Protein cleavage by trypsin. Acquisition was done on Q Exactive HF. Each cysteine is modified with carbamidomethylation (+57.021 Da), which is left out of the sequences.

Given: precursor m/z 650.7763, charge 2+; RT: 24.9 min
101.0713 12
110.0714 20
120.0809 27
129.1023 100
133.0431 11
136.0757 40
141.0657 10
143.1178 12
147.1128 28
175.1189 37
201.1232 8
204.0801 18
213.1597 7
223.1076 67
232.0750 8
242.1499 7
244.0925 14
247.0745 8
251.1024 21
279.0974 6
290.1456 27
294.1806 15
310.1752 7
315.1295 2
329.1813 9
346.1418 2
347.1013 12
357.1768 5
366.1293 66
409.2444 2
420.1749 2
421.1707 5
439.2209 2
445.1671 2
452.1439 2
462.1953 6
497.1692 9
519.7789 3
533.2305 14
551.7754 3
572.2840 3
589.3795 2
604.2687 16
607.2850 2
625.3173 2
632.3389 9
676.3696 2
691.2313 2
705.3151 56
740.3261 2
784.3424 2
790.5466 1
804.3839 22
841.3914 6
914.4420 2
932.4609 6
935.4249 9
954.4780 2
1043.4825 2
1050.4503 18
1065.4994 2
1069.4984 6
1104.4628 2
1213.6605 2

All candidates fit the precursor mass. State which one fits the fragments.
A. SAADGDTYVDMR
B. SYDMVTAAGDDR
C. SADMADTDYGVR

Option B, SYDMVTAAGDDR.

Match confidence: 0.99
Peak labels:
| m/z | ion |
|---|---|
| 175.12 | y1 |
| 290.15 | y2 |
| 462.20 | y4 |
| 533.23 | y5 |
| 604.27 | y6 |
| 705.32 | y7 |
| 804.38 | y8 |
| 935.42 | y9 |
| 1050.45 | y10 |
| 251.10 | b2 |
| 366.13 | b3 |
| 497.17 | b4 |
| 445.17 | y4-NH3 |
| 223.11 | a2 |
| 201.12 | VT internal |
| 244.09 | AGD internal |
| 247.07 | DM internal |
| 279.10 | YD internal |
| 315.13 | AAGD internal |
| 346.14 | DMV internal |
| 136.08 | Y immonium |